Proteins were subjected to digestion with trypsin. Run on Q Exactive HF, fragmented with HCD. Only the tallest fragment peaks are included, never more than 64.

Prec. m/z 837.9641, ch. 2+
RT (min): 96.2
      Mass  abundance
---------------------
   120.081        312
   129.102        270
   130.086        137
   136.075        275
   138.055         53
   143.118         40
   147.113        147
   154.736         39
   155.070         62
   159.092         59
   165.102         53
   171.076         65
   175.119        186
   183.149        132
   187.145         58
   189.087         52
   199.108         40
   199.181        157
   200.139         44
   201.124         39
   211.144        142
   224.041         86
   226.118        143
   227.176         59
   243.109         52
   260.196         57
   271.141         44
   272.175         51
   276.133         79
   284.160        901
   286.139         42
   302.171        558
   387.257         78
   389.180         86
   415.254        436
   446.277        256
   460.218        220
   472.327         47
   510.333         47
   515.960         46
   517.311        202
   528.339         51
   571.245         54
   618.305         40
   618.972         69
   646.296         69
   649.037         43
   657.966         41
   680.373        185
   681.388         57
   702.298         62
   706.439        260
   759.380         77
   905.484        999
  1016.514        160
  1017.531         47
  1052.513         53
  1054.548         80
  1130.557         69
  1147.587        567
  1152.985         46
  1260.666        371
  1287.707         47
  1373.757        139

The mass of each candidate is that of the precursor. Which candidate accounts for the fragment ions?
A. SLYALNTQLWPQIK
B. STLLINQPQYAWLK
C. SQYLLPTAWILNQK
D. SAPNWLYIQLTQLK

(B)
Number of matched b and y ions: 3 for A, 13 for B, 1 for C and 2 for D.

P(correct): 0.99
Identified fragments: {"147.113": "y1", "260.196": "y2", "446.277": "y3", "517.311": "y4", "680.373": "y5", "905.484": "y7", "1147.587": "y9", "1260.666": "y10", "1373.757": "y11", "189.087": "b2", "302.171": "b3", "415.254": "b4", "528.339": "b5", "129.102": "y1-H2O", "130.086": "y1-NH3", "1016.514": "y8-NH3", "1130.557": "y9-NH3", "171.076": "b2-H2O", "284.160": "b3-H2O", "510.333": "b5-H2O", "387.257": "a4", "199.181": "internal-LL-CO", "226.118": "internal-QP", "227.176": "internal-LL", "243.109": "internal-NQ", "389.180": "internal-PQY", "460.218": "internal-PQYA", "646.296": "internal-PQYAW", "759.380": "internal-PQYAWL", "136.075": "imm Y", "159.092": "imm W"}